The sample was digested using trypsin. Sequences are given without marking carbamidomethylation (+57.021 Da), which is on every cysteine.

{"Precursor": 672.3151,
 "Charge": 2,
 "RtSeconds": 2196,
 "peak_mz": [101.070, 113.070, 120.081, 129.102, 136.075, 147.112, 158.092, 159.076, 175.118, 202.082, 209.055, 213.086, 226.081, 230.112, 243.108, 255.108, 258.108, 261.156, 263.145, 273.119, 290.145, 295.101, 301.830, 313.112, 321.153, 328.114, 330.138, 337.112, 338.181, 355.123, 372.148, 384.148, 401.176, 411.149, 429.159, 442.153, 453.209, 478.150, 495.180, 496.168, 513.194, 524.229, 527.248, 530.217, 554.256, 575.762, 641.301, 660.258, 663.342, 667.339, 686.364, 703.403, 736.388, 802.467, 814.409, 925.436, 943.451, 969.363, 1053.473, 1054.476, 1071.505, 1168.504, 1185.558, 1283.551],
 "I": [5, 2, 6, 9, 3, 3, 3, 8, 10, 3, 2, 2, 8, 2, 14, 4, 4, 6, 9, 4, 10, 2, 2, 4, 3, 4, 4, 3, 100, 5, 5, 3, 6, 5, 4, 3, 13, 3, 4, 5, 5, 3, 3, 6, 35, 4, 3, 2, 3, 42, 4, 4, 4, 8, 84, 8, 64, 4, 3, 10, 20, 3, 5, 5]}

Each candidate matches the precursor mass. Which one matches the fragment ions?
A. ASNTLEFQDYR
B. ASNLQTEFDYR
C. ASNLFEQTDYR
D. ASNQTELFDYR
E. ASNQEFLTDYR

E, peptide ASNQEFLTDYR.

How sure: 99%
Matched peaks:
mz,ion
101.070,immonium Q
120.081,immonium F
136.075,immonium Y
158.092,y(1)-NH3
159.076,b(2)
175.118,y(1)
202.082,internal-SN
230.112,internal-QE-CO
243.108,internal-NQ
255.108,b(3)-H2O
258.108,internal-QE
273.119,b(3)
321.153,y(2)-NH3
330.138,internal-SNQ
338.181,y(2)
372.148,internal-NQE
384.148,b(4)-NH3
401.176,b(4)
453.209,y(3)
513.194,b(5)-NH3
527.248,y(8)-H2O²⁺
530.217,b(5)
554.256,y(4)
660.258,b(6)-NH3
667.339,y(5)
814.409,y(6)
925.436,y(7)-H2O
943.451,y(7)
1054.476,y(8)-NH3
1071.505,y(8)
1185.558,y(9)